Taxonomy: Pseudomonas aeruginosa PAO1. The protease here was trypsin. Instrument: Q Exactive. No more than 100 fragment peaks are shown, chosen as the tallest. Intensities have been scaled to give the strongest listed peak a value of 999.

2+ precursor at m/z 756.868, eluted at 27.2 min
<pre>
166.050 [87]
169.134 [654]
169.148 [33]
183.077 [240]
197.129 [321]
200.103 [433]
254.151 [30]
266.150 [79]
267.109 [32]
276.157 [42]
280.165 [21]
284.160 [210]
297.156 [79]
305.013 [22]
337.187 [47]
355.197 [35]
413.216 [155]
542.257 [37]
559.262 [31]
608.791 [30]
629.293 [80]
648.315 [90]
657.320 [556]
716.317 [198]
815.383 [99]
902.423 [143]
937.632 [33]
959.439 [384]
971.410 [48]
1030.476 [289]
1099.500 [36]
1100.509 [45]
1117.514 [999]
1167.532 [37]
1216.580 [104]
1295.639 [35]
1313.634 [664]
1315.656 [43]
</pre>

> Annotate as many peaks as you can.
276.157: y2
413.216: y3
542.257: y4
629.293: y5
716.317: y6
815.383: y7
902.423: y8
959.439: y9
1030.476: y10
1117.514: y11
559.262: y11²⁺
1216.580: y12
608.791: y12²⁺
1313.634: y13
657.320: y13²⁺
200.103: b2
297.156: b3
1100.509: b12
1099.500: y11-H2O
1295.639: y13-H2O
648.315: y13-H2O²⁺
183.077: b2-NH3
169.134: internal PV-CO
197.129: internal PV
266.150: internal PVS-H2O
267.109: internal EH
284.160: internal PVS
355.197: internal PVSA

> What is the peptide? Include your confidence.
  AQPVSAGSVSSEHEK	0.99

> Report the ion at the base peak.
m/z 1117.514 is labelled y11, which refers to the last 11 residues (SAGSVSSEHEK), charge 1+.

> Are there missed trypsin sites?
Zero missed sites.

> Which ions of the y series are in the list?
y2, y3, y4, y5, y6, y7, y8, y9, y10, y11, y12 and y13.